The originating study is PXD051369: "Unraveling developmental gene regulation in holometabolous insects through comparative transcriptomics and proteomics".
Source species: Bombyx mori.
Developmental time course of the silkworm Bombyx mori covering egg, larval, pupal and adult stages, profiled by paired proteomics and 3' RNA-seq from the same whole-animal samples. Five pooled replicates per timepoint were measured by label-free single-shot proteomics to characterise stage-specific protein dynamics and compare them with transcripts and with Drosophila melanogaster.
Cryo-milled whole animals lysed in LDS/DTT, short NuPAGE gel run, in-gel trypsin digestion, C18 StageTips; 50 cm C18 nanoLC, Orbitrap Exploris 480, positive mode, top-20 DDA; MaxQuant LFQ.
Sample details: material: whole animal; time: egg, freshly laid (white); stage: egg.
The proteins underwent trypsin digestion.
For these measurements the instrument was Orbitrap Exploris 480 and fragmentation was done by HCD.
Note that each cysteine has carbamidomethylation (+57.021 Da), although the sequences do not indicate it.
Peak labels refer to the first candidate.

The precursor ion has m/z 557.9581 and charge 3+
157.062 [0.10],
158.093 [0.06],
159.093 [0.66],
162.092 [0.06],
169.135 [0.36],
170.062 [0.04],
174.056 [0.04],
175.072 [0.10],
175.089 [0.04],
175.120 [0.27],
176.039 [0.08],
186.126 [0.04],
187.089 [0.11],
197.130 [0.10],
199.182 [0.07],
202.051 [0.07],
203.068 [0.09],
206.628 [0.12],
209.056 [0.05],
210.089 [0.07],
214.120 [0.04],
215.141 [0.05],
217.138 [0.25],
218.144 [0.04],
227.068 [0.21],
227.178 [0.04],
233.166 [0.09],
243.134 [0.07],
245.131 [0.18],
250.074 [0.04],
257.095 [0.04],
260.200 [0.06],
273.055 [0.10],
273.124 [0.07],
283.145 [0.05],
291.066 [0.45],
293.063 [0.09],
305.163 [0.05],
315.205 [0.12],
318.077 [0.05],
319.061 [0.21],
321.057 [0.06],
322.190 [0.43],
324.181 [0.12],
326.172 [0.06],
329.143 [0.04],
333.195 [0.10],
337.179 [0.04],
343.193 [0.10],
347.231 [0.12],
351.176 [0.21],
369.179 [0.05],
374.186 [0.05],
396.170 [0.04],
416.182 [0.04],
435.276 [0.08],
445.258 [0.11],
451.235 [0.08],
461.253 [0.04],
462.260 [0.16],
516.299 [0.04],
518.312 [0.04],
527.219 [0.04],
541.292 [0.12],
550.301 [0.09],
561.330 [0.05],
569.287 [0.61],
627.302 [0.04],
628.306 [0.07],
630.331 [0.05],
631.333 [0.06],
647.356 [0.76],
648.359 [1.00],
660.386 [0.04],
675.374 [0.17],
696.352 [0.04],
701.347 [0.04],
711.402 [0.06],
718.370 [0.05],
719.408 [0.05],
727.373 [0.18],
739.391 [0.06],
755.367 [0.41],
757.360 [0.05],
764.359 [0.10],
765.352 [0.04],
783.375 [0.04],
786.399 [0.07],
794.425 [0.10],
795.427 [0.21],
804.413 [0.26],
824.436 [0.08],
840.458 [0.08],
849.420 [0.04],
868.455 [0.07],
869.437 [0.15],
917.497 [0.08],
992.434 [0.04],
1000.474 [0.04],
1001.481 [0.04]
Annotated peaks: 159.093 Imm-W | 260.200 y2 | 343.193 b2 | 347.231 y3 | 369.179 b5-H2O++ | 416.182 int. NVDS | 462.260 y4 | 541.292 a4 | 561.330 y5 | 569.287 b4 | 675.374 y6 | 727.373 a5 | 755.367 b5 | 786.399 y7-H2O | 804.413 y7 | 840.458 a6 | 868.455 b6 | 917.497 y8
Interpretation: RWPEWLENVDSIK (confident)
Mods: none
Chemical formula: C77H114N20O22
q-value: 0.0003
Taxon: Bombyx mori
Observed mass: 1670.852 Da